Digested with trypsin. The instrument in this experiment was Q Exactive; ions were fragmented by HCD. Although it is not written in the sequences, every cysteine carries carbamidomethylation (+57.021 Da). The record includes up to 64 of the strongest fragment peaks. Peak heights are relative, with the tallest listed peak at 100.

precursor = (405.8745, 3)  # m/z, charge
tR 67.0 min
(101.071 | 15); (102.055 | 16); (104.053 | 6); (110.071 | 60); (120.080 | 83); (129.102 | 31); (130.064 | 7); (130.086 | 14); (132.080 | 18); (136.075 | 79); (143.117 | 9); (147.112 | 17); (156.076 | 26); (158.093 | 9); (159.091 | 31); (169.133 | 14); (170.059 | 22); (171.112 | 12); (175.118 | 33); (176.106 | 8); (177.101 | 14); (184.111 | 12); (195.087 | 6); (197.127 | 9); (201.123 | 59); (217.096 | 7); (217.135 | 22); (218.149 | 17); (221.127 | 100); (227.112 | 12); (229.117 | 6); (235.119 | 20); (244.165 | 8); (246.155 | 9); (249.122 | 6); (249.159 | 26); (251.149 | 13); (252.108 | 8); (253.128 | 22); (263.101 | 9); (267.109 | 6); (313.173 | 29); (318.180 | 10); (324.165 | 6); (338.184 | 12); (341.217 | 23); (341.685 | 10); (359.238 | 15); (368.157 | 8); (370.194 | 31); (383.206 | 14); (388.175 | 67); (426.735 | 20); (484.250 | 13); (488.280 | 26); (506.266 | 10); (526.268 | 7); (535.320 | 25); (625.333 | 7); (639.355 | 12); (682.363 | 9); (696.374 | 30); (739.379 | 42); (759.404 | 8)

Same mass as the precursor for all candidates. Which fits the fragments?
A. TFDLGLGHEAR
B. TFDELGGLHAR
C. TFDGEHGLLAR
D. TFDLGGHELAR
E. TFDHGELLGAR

D
Matches among the b and y ions: 9 for A, 5 for B, 6 for C, 13 for D and 5 for E.

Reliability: 99%
Matched peaks: 221.127 is a2 | 120.080 is F immonium | 110.071 is H immonium | 739.379 is y7 | 175.118 is y1 | 370.194 is y7++ | 313.173 is y5++ | 488.280 is y4 | 426.735 is y8++ | 102.055 is E immonium | 359.238 is y3 | 484.250 is y9++ | 341.685 is y6++ | 246.155 is y2 | 682.363 is y6 | 158.093 is y1-NH3 | 252.108 is GGH internal | 625.333 is y5 | 249.122 is b2